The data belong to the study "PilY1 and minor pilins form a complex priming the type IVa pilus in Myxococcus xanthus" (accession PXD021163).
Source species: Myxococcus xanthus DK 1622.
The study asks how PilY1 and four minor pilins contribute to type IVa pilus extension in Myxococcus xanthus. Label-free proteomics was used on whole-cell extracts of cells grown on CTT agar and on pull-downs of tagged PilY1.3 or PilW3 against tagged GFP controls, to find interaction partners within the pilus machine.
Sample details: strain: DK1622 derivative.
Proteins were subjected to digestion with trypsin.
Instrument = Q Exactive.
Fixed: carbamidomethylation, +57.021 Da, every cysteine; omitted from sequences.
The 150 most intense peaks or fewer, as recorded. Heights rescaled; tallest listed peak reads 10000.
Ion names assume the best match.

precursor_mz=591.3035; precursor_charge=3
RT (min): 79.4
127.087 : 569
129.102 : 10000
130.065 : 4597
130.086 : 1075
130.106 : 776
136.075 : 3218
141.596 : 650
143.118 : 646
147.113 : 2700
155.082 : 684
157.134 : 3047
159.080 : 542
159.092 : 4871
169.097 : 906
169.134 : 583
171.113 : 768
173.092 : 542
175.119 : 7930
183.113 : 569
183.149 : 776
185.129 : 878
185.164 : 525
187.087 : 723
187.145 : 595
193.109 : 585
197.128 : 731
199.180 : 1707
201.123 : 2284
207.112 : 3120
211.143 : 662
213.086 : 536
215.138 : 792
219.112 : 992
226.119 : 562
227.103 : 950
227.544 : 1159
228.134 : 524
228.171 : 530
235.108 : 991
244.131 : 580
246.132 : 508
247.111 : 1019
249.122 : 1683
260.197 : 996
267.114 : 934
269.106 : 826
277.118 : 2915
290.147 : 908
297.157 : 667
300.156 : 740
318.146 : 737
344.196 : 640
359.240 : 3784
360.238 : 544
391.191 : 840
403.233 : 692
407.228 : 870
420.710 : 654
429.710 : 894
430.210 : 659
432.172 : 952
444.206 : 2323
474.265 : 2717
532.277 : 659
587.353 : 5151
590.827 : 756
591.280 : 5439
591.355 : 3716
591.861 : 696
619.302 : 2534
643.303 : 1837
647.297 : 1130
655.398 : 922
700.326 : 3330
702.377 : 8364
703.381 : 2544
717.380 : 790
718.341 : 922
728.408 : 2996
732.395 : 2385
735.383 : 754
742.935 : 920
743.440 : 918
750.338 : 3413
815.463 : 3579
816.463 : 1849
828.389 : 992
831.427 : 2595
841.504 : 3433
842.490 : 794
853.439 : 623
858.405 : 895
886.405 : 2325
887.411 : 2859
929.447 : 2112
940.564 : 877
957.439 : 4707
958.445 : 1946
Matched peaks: 127.087 b2-NH3²⁺, 159.092 W immonium, 175.119 y1, 300.156 ALD internal, 359.240 y3, 474.265 y4, 587.353 y5, 643.303 b5, 700.326 b6, 702.377 y6, 703.381 y6 M+1, 815.463 y7, 816.463 y7 M+1, 858.405 a7, 886.405 b7, 929.447 a8, 957.439 b8, 958.445 b8 M+1
Sequence: LREEDGWALDLDALR (confident, 99%)
PTMs: none; Explained intensity: 34%; Backbone bonds with an ion: 9 of 14; From protein: Aminotransferase, classes I and II (MXAN_1407, Q1DCF9); Precursor neutral mass: 1770.889 Da; Stretches of unproven order: L1-D5, A13-L14